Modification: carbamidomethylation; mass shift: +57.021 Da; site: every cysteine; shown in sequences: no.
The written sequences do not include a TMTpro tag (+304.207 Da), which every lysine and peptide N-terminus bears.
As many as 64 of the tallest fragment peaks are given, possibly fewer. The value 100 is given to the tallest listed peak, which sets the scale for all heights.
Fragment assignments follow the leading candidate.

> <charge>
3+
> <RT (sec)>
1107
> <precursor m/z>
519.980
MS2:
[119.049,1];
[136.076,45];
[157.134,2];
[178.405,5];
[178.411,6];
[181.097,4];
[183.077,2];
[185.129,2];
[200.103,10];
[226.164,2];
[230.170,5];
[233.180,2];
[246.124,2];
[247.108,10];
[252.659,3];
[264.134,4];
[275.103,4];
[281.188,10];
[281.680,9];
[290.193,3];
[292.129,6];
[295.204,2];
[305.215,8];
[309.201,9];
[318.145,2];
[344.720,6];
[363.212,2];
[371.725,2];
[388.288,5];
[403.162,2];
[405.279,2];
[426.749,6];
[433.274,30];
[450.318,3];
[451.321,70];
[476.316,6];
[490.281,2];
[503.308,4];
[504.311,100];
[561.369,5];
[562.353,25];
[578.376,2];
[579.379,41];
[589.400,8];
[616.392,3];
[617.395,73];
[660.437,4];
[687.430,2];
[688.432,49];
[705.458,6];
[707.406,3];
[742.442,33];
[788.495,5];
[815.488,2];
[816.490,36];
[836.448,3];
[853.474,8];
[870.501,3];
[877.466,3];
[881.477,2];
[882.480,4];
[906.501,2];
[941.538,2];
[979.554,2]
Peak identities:
451.321,y1 +K
226.164,y1^2+
579.379,y2 +Q
290.193,y2^2+
742.442,y3 +Y
371.725,y3^2+
870.501,y4 +Q
941.538,y5 +A
433.274,b1 +Q
504.311,b2 +A
617.395,b3 +L
688.432,b4 +A
816.490,b5 +Q
979.554,b6 +Y
561.369,y2-H2O
562.353,y2-NH3
281.680,y2-NH3^2+
363.212,y3-NH3^2+
853.474,y4-NH3
405.279,a1
476.316,a2
589.400,a3
660.437,a4
788.495,a5
157.134,AL-CO internal
185.129,AL internal
200.103,AQ internal
264.134,QY-CO internal
292.129,QY internal
136.076,immonium Y
305.215,whole tag
Assignment: QALAQYQK
Match probability: 99%
Chemical formula: C58[13C]14H118N14[15N]4O19 | Monoisotopic mass: 1556.9172 Da | Share of listed intensity explained: 83% | Cleavages seen: 7 of 7 | Residues the ladder does not order: none

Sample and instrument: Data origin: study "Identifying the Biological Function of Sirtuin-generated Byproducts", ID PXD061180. Derived from Homo sapiens. Sample details: strain: HCT116; material: cell lysate; extract: soluble fraction after 48-58 °C heat gradient; multiplexed treatments: water control, O-acetyl-ADP-ribose, ADP-ribose, nicotinamide, NAD, AMP (1 mM each). The protein sample was treated with trypsin for digestion. MS instrument: Orbitrap Fusion Lumos | fragmentation: HCD.